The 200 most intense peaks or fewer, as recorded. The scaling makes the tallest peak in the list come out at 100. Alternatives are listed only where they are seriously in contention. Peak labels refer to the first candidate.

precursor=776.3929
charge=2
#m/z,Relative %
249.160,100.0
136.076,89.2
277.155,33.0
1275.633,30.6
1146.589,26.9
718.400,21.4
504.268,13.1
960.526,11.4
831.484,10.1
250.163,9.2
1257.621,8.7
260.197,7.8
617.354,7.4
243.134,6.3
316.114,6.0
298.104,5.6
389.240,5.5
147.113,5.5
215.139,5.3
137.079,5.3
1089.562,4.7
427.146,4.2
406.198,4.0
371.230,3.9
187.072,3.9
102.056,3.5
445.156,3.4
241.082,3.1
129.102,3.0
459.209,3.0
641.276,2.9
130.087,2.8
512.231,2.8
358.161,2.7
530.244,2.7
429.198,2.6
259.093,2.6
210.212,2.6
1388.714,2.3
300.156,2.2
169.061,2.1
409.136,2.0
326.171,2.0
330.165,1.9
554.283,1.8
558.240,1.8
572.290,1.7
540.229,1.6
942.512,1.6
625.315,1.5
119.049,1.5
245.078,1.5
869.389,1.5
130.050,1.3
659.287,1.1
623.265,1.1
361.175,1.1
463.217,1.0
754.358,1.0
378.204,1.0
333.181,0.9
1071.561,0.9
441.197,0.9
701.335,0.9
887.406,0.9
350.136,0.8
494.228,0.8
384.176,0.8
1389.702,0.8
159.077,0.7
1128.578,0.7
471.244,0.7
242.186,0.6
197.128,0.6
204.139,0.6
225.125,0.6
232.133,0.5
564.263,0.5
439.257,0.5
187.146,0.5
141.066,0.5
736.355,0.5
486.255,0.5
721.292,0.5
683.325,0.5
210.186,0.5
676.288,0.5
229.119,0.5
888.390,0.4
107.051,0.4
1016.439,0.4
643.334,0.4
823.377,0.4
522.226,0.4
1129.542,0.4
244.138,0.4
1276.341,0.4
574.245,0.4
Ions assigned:
mz,ion
102.056,imm(E)
129.102,y(1)-H2O
130.087,y(1)-NH3
136.076,imm(Y)
137.079,imm(Y) isotope
147.113,y(1)
159.077,int. EG-CO
169.061,int. EG-H2O
187.072,int. EG
187.146,int. IT-CO
197.128,int. IT-H2O
215.139,int. IT
225.125,int. LE-H2O
229.119,int. ID
241.082,int. EE-H2O
242.186,y(2)-H2O
243.134,int. LE
244.138,int. LE isotope
245.078,int. DE
249.160,a(2)
250.163,a(2) isotope
259.093,int. EE
260.197,y(2)
277.155,b(2)
298.104,int. EGE-H2O
300.156,int. LEG
316.114,int. EGE
330.165,int. TID
358.161,int. IDE
371.230,y(3)-H2O
378.204,a(3)
389.240,y(3)
406.198,b(3)
429.198,int. LEGE
445.156,int. EGEE
459.209,int. TIDE
463.217,b(4)
471.244,int. IDEL
486.255,y(4)-H2O
504.268,y(4)
617.354,y(5)
718.400,y(6)
831.484,y(7)
942.512,y(8)-H2O
960.526,y(8)
1071.561,y(9)-H2O
1089.562,y(9)
1128.578,y(10)-H2O
1146.589,y(10)
1257.621,y(11)-H2O
1275.633,y(11)
1388.714,y(12)
Candidate: YLEGEEITIDELK
Posterior probability: 99%
Molecular formula: C69H110N14O26
Precursor error: -0.2 ppm
Bonds covered: 12 of 12
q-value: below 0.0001
Taxon: Bacillus subtilis

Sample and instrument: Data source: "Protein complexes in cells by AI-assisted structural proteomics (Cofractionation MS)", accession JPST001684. Sample origin: Bacillus subtilis subsp. subtilis str. 168. Recorded for this sample: strain: 168. Proteolysis: trypsin. Instrument: Q Exactive.